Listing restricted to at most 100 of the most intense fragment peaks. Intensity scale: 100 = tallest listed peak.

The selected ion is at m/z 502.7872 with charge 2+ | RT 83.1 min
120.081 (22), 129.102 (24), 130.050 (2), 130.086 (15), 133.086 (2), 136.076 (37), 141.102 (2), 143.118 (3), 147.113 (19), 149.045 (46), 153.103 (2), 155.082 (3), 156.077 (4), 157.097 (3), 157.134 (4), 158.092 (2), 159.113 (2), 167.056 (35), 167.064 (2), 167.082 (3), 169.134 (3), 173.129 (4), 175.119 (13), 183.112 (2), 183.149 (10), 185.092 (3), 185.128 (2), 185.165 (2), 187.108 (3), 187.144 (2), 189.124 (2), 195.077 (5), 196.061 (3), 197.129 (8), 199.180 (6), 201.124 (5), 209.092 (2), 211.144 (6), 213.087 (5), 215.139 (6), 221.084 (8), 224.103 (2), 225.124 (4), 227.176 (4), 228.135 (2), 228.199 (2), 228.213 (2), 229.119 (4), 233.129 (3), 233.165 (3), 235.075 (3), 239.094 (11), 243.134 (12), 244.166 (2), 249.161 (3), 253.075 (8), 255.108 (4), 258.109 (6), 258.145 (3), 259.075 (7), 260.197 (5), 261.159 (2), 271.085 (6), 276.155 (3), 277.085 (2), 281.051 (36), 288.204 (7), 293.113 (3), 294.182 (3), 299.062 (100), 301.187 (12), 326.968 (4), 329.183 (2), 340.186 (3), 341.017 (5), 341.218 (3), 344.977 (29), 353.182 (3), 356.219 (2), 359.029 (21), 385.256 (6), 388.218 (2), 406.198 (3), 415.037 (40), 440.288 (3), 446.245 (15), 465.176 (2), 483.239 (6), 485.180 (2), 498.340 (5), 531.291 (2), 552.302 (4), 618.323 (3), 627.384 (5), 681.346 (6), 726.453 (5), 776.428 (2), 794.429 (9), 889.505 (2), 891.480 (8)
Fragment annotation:
* 129.10 = y1-H2O
* 130.09 = y1-NH3
* 136.08 = imm. Y
* 147.11 = y1
* 183.15 = a2
* 211.14 = b2
* 258.15 = y2-H2O
* 276.16 = y2
* 446.25 = y7 2+
* 552.30 = y4
* 681.35 = y5
* 794.43 = y6
* 891.48 = y7
Proposed peptide: IPLEYLEK [probable]
Mods: none | Formula: C48H77N9O14 | Calculated monoisotopic mass: 1003.5590 Da | Mass error: +0.8 ppm | Share of listed intensity explained: 20% | Cleavages seen: 6 of 7 | From protein: Deoxycytidine kinase (DCK, P27707) | Residues: 200-207 | Taxon: Homo sapiens | Measured neutral mass: 1003.560 Da | Peptide ends: one end was not made by the enzyme

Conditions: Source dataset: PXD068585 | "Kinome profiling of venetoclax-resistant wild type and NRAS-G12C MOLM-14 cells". organism=Homo sapiens. Sample conditions: strain: MOLM-14; material: cells; genotype: NRAS G12C; extract: multiplexed kinase inhibitor bead enrichment. Proteolytic enzyme: trypsin. The spectra come from Q Exactive HF, and fragmentation was by HCD.